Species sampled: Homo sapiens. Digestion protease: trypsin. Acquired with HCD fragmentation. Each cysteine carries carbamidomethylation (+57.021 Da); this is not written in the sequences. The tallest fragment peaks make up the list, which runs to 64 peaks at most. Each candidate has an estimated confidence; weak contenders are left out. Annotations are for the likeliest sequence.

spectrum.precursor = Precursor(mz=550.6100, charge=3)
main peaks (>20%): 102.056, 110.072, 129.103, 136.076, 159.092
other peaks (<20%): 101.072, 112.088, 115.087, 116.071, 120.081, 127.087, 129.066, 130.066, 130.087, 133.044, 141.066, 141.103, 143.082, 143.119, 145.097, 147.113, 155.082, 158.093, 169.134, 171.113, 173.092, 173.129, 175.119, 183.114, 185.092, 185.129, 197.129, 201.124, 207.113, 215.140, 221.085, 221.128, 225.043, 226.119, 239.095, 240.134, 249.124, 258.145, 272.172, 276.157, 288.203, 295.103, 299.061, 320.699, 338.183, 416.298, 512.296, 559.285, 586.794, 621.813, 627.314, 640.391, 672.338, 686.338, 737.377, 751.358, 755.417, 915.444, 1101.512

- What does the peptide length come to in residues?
  Residue count: 13.

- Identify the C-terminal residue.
  Lysine, i.e. K.

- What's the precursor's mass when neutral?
  1648.808 Da, where the mass equals 3 times (m/z − 1.00728).

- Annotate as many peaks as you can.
  129.10,y1-H2O
110.07,immonium H
159.09,immonium W
147.11,y1
120.08,immonium F
130.09,y1-NH3
640.39,y5
755.42,y6
915.44,y7
133.04,immonium C(cam)
320.70,y5²⁺
416.30,y3
338.18,int. SHL
112.09,immonium R-NH3

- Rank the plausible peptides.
  #1 KTFTAWCN[Deamidated]SHLRK: 0.99

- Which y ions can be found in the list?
  y1, y3, y5, y6 and y7.

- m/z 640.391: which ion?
  The peak at m/z 640.391 is assigned to y5, which represents the last 5 residues (SHLRK), charge 1+.

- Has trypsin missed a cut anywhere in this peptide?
  Missed sites: 2, after K1 and R12.